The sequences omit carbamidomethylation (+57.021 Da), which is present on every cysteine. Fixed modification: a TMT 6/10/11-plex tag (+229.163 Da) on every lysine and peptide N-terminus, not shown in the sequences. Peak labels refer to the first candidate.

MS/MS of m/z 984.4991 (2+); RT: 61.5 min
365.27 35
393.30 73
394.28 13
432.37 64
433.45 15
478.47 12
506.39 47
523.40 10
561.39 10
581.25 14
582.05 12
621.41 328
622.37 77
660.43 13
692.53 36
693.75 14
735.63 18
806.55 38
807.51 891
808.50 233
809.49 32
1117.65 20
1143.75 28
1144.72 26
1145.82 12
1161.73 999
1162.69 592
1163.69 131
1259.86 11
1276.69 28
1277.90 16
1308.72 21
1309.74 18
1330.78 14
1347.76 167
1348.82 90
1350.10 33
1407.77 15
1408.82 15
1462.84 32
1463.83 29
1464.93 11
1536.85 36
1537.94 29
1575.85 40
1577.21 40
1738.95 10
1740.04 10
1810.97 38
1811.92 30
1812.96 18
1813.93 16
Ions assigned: 1161.73 -> y10, 807.51 -> y7 or b5, 1162.69 -> y10 isotope, 621.41 -> b3, 1347.76 -> y12, 1348.82 -> y12 isotope, 622.37 -> b3 isotope, 393.30 -> b1, 432.37 -> y4, 506.39 -> b2, 1536.85 -> b11, 692.53 -> b4, 365.27 -> a1, 1462.84 -> y13, 1537.94 -> b11 isotope, 1463.83 -> y13 isotope, 1276.69 -> y11, 1308.72 -> b9, 1309.74 -> b9 isotope, 1408.82 -> b10 isotope, 1407.77 -> b10, 433.45 -> y4 isotope, 394.28 -> b1 isotope, 660.43 -> y6, 478.47 -> a2, 561.39 -> y5
Candidate: YLDADPQEFVEGTVR 0.99
Modifications: only the fixed ones | Molecular formula: C85[13C]4H135N20[15N]O29 | Precursor mass error: -0.1 ppm | Explained intensity: 81% | Bonds covered: 8 of 14 | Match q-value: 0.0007 | Precursor neutral mass: 1966.984 Da

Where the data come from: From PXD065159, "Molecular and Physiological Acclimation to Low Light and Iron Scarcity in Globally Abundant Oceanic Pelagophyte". The analysed material came from Pelagomonas calceolata. Experimental condition: strain: CCMP1756; material: cells; medium: Aquil synthetic seawater; mixed conditions: iron replete, deplete and resupply at high and low light, day and night, plus pooled reference; fraction: 3. The proteins underwent trypsin digestion. Precursors were fragmented using CID; instrument: LTQ Orbitrap Velos. Fragment tolerance: 0.5 m/z.